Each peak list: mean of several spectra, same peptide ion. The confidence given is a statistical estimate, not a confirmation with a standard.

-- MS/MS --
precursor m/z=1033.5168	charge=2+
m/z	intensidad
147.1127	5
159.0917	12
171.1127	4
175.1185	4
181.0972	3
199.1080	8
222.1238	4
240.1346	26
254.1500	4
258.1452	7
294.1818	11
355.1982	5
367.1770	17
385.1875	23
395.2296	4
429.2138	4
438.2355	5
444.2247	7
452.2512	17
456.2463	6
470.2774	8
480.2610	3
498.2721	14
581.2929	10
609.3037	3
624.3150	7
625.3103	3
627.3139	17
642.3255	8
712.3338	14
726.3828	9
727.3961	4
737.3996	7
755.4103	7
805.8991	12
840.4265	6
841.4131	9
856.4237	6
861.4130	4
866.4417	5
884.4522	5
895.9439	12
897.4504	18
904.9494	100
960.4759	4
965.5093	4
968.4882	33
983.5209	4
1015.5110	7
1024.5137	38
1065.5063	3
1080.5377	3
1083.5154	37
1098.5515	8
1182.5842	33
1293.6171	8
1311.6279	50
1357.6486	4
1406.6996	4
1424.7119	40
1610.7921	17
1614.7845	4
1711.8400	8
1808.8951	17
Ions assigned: 147.11 is y1 | 294.18 is y2 | 395.23 is y3 | 452.25 is y4 | 581.29 is y5 | 712.33 is y6 | 840.43 is y7 | 897.45 is y8 | 968.49 is y9 | 1083.52 is y10 | 1182.58 is y11 | 1311.63 is y12 | 1424.71 is y13 | 1610.79 is y14 | 805.90 is y14++ | 1711.84 is y15 | 856.42 is y15++ | 1808.90 is y16 | 904.95 is y16++ | 258.15 is b2 | 355.20 is b3 | 456.25 is b4 | 642.33 is b5 | 755.41 is b6 | 884.45 is b7 | 983.52 is b8 | 1098.55 is b9 | 1614.78 is b14 | 1065.51 is y10-H2O | 1293.62 is y12-H2O | 1406.70 is y13-H2O | 895.94 is y16-H2O++ | 240.13 is b2-H2O | 438.24 is b4-H2O | 624.32 is b5-H2O | 737.40 is b6-H2O | 866.44 is b7-H2O | 965.51 is b8-H2O | 1080.54 is b9-H2O | 1024.51 is precursor-H2O++ | 171.11 is int(PT-CO) | 181.10 is int(PT-H2O) | 199.11 is int(PT) | 367.18 is int(PTW-H2O) | 385.19 is int(PTW) | 429.21 is int(WLE) | 498.27 is int(PTWL) | 627.31 is int(PTWLE) | 726.38 is int(PTWLEV) | 159.09 is immonium W | 625.31 is b5-H2O isotope | 727.40 is int(PTWLEV) isotope
Plausible peptides:
1. EKPTWLEVDAGKMEGTFK: 99%
Mods: none; Calculated monoisotopic mass: 2065.0190 Da; Bond coverage: 16 of 17; Source protein: Small ribosomal subunit protein uS4 (rpsD, P0A7V8); Protein positions: 166-183; Species: Escherichia coli

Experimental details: Taxonomy: Escherichia coli. The fragments were produced by HCD.